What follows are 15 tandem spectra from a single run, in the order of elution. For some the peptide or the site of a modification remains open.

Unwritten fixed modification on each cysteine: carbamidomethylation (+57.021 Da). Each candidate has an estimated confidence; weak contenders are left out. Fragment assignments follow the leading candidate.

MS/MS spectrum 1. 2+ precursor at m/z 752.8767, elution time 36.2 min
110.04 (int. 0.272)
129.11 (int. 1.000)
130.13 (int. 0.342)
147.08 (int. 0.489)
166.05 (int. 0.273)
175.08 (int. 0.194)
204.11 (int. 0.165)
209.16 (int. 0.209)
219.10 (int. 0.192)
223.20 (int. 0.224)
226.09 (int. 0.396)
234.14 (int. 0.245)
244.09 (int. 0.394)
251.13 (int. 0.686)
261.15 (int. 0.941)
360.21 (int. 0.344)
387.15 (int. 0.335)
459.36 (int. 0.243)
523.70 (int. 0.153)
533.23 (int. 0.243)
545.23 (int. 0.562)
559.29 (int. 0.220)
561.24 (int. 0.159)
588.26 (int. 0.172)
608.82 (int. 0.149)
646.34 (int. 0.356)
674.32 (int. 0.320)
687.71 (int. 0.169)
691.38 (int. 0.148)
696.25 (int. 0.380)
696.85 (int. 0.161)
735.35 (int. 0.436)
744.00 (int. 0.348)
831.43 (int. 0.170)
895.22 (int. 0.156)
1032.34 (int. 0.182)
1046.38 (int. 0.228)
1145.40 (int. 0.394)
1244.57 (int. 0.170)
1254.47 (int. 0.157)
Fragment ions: 147.08 y1 | 261.15 y2 | 360.21 y3 | 459.36 y4 | 588.26 y5 | 831.43 y7 | 1254.47 y10 | 696.25 y11 2+ | 251.13 b2 | 674.32 b5 | 1046.38 b8 | 523.70 b8 2+ | 1145.40 b9 | 1244.57 b10 | 129.11 y1-H2O | 244.09 y2-NH3 | 234.14 b2-NH3 | 223.20 a2 | 744.00 parent-H2O 2+ | 110.04 imm H
Best match: LHD(-18.01)YYKDEVVNK
Confidence: 85%

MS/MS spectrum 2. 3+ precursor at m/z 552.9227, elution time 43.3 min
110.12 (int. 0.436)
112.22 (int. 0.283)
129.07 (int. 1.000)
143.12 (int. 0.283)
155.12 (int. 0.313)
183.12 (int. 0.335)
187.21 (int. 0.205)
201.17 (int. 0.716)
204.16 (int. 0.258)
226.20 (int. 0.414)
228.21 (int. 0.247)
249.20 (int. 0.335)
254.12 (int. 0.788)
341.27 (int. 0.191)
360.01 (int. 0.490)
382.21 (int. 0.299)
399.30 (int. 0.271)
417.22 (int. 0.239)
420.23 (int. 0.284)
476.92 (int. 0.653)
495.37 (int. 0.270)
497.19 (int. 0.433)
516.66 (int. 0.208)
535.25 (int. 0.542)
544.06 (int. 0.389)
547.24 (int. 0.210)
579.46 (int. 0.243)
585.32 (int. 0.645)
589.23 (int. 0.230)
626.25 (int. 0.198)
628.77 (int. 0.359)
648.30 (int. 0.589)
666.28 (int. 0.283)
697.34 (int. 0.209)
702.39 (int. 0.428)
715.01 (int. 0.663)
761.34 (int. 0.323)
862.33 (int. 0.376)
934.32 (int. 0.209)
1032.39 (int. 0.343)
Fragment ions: 360.01 y3 | 497.19 y4 | 249.20 y4 2+ | 626.25 y5 | 697.34 y6 | 1032.39 y9 | 585.32 y10 2+ | 628.77 y11 2+ | 702.39 y12 2+ | 254.12 b2 | 399.30 b7 2+ | 112.22 a1 | 226.20 a2 | 516.66 y9 2+ or b9 2+ | 547.24 parent-H2O 3+ | 110.12 imm H
Best match: (+26.02)-LNFSHGDYAEHGQR
Confidence: 85%

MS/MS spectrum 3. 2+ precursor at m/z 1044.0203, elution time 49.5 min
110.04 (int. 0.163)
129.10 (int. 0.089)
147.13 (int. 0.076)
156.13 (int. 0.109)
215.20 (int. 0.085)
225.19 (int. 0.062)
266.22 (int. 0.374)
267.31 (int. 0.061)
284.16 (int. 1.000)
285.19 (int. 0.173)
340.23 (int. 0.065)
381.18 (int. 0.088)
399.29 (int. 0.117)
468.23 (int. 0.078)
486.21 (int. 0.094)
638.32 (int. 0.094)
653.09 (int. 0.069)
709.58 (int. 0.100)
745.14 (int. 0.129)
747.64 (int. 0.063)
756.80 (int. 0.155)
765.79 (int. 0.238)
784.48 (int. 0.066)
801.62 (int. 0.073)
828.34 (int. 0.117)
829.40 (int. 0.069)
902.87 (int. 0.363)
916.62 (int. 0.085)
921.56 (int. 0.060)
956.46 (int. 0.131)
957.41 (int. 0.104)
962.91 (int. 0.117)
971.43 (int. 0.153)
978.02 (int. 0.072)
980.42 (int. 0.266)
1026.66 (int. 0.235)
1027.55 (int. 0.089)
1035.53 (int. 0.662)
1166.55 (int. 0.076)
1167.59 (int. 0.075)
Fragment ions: 147.13 y1 | 284.16 y2 | 399.29 y3 | 486.21 y4 | 784.48 y7 | 921.56 y8 | 215.20 b2 | 828.34 b7 | 956.46 b8 | 1166.55 b10 | 709.58 b12 2+ | 745.14 b13 2+ | 801.62 b14 2+ | 902.87 b16 2+ | 129.10 y1-H2O | 266.22 y2-H2O | 381.18 y3-H2O | 468.23 y4-H2O | 110.04 imm H | 829.40 b7 iso1
Best match: DVVEDNRQPLHNALSN(+0.98)HK
Confidence: 99%

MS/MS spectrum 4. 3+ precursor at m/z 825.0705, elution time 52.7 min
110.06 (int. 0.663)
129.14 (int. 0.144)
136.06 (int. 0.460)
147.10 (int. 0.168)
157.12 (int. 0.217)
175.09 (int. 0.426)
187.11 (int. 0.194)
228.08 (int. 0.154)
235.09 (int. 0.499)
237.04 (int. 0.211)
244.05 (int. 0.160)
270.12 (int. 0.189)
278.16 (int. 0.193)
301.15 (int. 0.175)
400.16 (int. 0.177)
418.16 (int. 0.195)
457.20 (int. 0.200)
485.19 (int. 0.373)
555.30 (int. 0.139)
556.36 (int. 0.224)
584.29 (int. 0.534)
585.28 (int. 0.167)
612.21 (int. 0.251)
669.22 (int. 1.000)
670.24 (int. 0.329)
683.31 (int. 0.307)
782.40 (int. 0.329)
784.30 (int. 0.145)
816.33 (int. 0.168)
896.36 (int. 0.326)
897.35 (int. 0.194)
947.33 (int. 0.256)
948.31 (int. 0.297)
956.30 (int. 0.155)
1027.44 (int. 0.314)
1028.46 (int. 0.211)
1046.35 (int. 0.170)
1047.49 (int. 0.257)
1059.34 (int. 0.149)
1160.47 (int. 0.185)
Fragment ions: 175.09 y1 | 418.16 y3 | 278.16 y4 2+ | 612.21 y5 | 669.22 y6 | 782.40 y7 | 896.36 y8 | 1059.34 y9 | 1160.47 y10 | 485.19 b4 | 584.29 b5 | 683.31 b6 | 784.30 b7 | 956.30 b9 | 1027.44 b10 | 400.16 y3-H2O | 157.12 a2 | 457.20 a4 | 110.06 imm H | 136.06 imm Y | 585.28 b5 iso1 | 670.24 y6 iso1 | 897.35 y8 iso1 | 1028.46 b10 iso1
Best match: ALYHVVTN(+0.98)GAVGETYNIGGHNER as its M+1 isotope
Confidence: 90%

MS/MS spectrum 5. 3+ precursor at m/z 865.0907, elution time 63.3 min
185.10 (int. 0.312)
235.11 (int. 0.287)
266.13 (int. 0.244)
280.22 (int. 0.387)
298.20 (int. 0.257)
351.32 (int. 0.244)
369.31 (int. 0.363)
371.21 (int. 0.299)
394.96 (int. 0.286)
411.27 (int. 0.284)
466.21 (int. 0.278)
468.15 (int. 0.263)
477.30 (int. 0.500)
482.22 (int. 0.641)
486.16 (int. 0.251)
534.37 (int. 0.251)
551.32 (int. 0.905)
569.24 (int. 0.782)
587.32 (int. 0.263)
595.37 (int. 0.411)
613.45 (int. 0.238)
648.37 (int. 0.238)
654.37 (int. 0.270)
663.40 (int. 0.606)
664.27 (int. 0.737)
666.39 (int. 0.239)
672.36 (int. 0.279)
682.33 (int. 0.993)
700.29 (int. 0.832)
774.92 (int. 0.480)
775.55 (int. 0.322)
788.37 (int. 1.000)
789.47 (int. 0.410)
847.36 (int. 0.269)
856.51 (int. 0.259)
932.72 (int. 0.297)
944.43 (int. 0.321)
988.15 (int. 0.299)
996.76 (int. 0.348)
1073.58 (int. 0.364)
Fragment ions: 788.37 y7 | 394.96 y7 2+ | 944.43 y9 | 1073.58 y10 | 774.92 y14 2+ | 932.72 y17 2+ | 996.76 y18 2+ | 486.16 b5-NH3 | 789.47 y7 iso1
Best match: NN(+0.98)GSEVQSLDPHKIEGVPESNVSR
Confidence: 75%

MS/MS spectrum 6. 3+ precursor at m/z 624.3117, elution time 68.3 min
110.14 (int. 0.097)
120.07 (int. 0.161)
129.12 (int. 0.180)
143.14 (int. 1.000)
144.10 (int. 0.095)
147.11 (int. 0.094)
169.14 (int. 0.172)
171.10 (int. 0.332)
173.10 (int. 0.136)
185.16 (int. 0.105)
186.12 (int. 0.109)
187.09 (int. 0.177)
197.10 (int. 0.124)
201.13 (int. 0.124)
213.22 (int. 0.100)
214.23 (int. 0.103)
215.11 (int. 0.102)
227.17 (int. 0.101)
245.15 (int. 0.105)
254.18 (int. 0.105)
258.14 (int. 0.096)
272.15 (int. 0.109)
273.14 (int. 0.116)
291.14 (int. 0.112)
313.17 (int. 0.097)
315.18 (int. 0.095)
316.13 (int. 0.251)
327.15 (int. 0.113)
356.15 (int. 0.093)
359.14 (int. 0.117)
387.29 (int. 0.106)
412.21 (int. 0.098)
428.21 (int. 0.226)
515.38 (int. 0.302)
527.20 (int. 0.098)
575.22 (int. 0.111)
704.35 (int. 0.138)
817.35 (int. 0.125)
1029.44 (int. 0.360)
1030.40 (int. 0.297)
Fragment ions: 147.11 y1 | 291.14 y3 | 527.20 y5 | 817.35 y7 | 1029.44 y9 | 515.38 y9 2+ | 171.10 b2 | 129.12 y1-H2O | 186.12 y2-H2O | 187.09 y2-NH3 | 273.14 y3-H2O | 143.14 a2 | 272.15 a3 | 428.21 y4 or b5 | 110.14 imm H | 120.07 imm F | 1030.40 y9 iso1
Best match: GIEGASLDVPDE(+14.02)FVHSGK
Confidence: 85%

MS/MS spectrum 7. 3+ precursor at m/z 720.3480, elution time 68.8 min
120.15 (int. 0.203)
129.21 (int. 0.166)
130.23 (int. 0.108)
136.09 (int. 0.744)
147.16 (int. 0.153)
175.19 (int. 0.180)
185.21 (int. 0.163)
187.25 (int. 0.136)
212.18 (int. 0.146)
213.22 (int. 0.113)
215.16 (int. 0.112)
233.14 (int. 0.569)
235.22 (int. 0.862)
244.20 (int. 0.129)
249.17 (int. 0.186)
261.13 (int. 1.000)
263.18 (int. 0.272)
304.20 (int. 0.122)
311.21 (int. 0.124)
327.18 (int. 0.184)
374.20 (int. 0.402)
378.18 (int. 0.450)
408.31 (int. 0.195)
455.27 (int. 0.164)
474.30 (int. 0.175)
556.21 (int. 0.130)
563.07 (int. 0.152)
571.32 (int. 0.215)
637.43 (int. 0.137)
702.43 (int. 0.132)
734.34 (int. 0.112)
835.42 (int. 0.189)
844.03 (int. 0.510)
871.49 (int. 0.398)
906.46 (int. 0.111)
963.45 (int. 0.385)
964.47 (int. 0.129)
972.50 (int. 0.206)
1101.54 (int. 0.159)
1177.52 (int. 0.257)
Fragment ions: no assignments
Best match: no peptide assigned

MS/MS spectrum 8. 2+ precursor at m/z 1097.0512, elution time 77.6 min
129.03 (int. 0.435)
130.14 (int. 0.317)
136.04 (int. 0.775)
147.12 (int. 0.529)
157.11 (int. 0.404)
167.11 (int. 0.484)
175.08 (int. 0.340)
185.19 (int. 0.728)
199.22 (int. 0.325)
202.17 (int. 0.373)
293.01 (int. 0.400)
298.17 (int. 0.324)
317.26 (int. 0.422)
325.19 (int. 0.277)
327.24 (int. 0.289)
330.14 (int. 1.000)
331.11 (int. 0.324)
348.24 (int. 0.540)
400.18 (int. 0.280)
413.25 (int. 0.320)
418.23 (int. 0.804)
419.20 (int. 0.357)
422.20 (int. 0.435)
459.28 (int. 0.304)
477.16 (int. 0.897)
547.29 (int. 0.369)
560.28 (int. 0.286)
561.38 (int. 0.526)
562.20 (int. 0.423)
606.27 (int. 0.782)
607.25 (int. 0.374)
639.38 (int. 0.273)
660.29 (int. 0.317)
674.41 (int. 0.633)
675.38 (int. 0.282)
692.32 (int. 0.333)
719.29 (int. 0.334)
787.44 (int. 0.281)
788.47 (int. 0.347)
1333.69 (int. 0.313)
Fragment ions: 147.12 y1 | 317.26 y3 | 418.23 y4 | 561.38 y5 | 674.41 y6 | 787.44 y7 | 327.24 b4 | 129.03 y1-H2O | 400.18 y4-H2O | 136.04 imm Y | 675.38 y6 iso1
Best match: AAPSYEELSNSQELLE(+14.02)TGIK
Confidence: 35%

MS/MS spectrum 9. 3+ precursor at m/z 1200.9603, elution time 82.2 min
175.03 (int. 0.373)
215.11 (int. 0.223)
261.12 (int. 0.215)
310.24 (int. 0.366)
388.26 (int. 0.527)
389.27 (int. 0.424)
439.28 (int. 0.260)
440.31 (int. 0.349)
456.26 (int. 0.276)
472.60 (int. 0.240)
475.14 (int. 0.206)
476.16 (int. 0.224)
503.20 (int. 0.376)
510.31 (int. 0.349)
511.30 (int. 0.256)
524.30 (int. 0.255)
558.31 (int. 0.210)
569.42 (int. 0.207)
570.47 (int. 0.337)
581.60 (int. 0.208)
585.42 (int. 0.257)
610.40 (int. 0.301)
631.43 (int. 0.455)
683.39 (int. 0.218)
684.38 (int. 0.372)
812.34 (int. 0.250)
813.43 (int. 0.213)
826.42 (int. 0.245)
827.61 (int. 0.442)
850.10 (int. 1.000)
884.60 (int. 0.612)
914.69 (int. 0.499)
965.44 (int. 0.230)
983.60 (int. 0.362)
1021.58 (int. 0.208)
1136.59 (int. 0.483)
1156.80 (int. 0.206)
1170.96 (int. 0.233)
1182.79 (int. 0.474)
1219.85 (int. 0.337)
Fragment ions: 175.03 y1 | 440.31 y4 | 850.10 y15 2+ | 914.69 y16 2+ | 610.40 y16 3+ | 1021.58 y18 2+ | 1219.85 y22 2+ | 503.20 b5-H2O | 261.12 b5 2+ or y5-H2O 2+
Best match: FTNSAVVETVDTPVVVDEPRPVENVE(+14.02)QPVPAPR
Confidence: 20%
Runners-up: FTNSAVVETVDTPVVVDEPRPVE(+14.02)NVEQPVPAPR (20%)

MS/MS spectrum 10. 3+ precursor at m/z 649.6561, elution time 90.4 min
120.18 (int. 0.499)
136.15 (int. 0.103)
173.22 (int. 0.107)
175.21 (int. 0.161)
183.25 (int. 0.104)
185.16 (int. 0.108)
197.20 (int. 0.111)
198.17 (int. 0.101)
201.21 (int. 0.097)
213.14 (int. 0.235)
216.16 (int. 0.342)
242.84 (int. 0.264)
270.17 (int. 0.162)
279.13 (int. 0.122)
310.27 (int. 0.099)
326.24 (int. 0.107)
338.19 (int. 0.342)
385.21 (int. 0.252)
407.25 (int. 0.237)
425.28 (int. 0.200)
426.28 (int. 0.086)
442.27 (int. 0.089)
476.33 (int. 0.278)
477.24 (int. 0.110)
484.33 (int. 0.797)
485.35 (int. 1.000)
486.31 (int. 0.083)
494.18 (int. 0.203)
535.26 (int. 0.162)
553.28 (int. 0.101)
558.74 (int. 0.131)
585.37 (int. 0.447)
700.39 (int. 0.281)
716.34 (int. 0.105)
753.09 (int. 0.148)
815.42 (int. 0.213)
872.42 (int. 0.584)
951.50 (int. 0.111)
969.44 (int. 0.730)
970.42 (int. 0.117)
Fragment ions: 175.21 y1 | 484.33 y4 | 242.84 y4 2+ | 585.37 y5 | 700.39 y6 | 815.42 y7 | 872.42 y8 | 969.44 y9 | 485.35 y9 2+ | 558.74 y10 2+ | 425.28 b4 | 213.14 b4 2+ | 553.28 b5 | 716.34 b6 | 951.50 y9-H2O | 476.33 y9-H2O 2+ | 338.19 b3-H2O | 407.25 b4-H2O | 535.26 b5-H2O | 120.18 imm F | 136.15 imm Y | 970.42 y9 iso1
Best match: ELLS(-18.01)QYDFPGDDTPIVR
Confidence: 55%
Runners-up: E(-18.01)LLSQYDFPGDDTPIVR (20%); ELLSQYD(-18.01)FPGDDTPIVR (10%)

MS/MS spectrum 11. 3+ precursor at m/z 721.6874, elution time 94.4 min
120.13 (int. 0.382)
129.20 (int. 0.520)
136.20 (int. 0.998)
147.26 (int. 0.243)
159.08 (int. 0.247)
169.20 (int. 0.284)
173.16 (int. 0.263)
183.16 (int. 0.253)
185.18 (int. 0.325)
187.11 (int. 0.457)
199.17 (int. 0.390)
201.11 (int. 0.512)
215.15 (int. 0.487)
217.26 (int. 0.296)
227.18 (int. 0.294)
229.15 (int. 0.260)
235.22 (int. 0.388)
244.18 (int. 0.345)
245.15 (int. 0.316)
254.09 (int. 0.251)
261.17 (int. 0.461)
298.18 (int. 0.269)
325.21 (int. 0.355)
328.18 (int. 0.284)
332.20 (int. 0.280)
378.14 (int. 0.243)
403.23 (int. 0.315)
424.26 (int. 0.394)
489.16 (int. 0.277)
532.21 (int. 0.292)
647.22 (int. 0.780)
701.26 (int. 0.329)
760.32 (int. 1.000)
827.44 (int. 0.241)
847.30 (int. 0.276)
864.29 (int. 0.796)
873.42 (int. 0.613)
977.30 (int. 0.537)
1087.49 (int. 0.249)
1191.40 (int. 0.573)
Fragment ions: 147.26 y1 | 261.17 y2 | 332.20 y3 | 403.23 y4 | 532.21 y5 | 647.22 y6 | 760.32 y7 | 873.42 y8 | 1087.49 y10 | 701.26 b6 | 864.29 b7 | 977.30 b8 | 489.16 b8 2+ | 1191.40 b10 | 847.30 b7-NH3 | 136.20 imm Y
Best match: (+42.01)-KDEDGNYLVDVILDEAANK
Confidence: 55%

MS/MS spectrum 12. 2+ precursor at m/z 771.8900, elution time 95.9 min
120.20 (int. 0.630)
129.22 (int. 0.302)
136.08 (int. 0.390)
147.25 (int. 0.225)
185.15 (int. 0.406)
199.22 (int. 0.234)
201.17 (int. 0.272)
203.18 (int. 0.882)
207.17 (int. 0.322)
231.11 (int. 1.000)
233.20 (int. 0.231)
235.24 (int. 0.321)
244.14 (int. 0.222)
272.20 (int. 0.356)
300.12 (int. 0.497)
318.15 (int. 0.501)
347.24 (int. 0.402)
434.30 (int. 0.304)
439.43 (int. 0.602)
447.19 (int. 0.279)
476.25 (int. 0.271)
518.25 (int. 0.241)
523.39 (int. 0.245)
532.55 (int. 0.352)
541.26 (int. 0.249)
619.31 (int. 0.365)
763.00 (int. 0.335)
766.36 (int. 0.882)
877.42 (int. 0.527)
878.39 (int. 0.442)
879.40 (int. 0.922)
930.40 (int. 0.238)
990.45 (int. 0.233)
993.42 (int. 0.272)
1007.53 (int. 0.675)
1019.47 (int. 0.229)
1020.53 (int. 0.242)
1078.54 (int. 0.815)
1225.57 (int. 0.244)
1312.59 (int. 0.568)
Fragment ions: 147.25 y1 | 347.24 y3 | 476.25 y4 | 619.31 y5 | 766.36 y6 | 879.40 y7 | 1007.53 y8 | 1078.54 y9 | 1225.57 y10 | 1312.59 y11 | 231.11 b2 | 318.15 b3 | 990.45 y8-NH3 | 300.12 b3-H2O | 447.19 b4-H2O | 518.25 b5-H2O | 203.18 a2 | 763.00 parent-H2O 2+ | 120.20 imm F
Best match: TESFAQLFE(+14.02)ESLK
Confidence: 85%

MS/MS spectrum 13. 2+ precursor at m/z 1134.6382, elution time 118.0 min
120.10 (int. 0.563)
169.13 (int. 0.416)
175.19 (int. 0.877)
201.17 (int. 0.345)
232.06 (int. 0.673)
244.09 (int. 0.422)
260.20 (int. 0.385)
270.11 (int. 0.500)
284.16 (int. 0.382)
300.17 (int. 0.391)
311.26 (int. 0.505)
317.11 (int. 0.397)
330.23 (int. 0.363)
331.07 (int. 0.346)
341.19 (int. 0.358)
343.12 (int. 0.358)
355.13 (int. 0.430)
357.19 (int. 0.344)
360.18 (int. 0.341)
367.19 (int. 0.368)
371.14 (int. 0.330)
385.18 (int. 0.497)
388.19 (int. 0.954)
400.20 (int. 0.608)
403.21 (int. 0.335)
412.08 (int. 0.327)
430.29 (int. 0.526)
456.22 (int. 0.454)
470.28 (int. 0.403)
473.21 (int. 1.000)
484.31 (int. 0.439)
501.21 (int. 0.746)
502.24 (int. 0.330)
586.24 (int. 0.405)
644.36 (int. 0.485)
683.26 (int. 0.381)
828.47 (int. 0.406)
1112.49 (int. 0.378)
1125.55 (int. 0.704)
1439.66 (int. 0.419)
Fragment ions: 260.20 y2 | 644.36 y6 | 828.47 y8 | 1439.66 y14 | 232.06 b2 | 388.19 b4 | 501.21 b5 | 341.19 y3-H2O | 360.18 a4 | 473.21 a5 | 1125.55 parent-H2O 2+
Best match: ACVGIITNPVNTTVAIAAE(+14.02)VLK
Confidence: 40%

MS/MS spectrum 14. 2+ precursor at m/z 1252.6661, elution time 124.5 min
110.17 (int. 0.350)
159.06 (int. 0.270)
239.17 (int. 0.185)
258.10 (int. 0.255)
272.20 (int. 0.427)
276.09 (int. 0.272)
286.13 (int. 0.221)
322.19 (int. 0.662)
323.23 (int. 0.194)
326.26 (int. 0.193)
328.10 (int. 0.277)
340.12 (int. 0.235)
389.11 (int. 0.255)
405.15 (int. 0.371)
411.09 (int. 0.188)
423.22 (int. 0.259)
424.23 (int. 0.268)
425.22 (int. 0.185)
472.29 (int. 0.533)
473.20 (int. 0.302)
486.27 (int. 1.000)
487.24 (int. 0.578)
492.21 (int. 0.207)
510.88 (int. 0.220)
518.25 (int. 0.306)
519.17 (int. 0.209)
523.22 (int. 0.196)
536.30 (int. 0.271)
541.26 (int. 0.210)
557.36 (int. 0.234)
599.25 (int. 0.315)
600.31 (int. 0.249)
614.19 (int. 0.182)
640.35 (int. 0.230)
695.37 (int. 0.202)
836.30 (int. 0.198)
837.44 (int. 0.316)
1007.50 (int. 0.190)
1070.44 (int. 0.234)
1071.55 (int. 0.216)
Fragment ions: 389.11 y3 | 486.27 y4 | 599.25 y5 | 322.19 b3 | 423.22 b4 | 536.30 b5 | 836.30 b7 | 405.15 b4-H2O | 518.25 b5-H2O | 110.17 imm H | 159.06 imm W
Best match: AIHTLWNVLDELDQAWLPVE(+14.02)K
Confidence: 25%

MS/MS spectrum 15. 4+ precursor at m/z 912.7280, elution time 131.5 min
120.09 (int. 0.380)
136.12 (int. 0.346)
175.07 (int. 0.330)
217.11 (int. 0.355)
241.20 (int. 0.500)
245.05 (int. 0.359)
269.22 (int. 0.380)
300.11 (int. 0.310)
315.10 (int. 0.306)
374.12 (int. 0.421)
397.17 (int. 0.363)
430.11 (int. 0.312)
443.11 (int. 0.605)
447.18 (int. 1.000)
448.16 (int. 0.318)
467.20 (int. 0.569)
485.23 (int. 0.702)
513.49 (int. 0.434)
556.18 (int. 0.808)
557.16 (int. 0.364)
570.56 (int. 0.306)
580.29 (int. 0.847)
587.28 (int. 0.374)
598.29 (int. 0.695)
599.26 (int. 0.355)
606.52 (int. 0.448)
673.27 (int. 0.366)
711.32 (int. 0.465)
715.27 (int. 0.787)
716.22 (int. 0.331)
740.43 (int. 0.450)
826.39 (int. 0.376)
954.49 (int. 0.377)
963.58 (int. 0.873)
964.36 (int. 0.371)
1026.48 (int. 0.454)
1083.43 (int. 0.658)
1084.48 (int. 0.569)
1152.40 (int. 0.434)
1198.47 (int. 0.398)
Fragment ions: 175.07 y1 | 587.28 y5 | 715.27 y6 | 1026.48 y9 | 1083.43 y10 | 1198.47 y11 | 740.43 y14 2+ | 963.58 y18 2+ | 269.22 b2 | 485.23 b4 | 598.29 b5 | 711.32 b6 | 826.39 b7 | 954.49 b9 | 467.20 b4-H2O | 580.29 b5-H2O | 241.20 a2 | 120.09 imm F | 599.26 b5 iso1 | 716.22 y6 iso1 | 1084.48 y10 iso1
Best match: (+42.01)-IIDTLIDAGADALELGVPFSDPLADGPTIQNANLR
Confidence: 40%

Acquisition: Material from Salmonella phage SPN3US was analysed. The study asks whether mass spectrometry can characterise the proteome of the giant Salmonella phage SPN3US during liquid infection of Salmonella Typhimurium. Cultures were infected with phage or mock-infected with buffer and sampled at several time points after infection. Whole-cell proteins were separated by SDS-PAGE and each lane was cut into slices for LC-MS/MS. Digestion enzyme: trypsin. Tandem mass spectra were obtained on Orbitrap Fusion Lumos. Expect fragment mass errors of up to 0.5 m/z.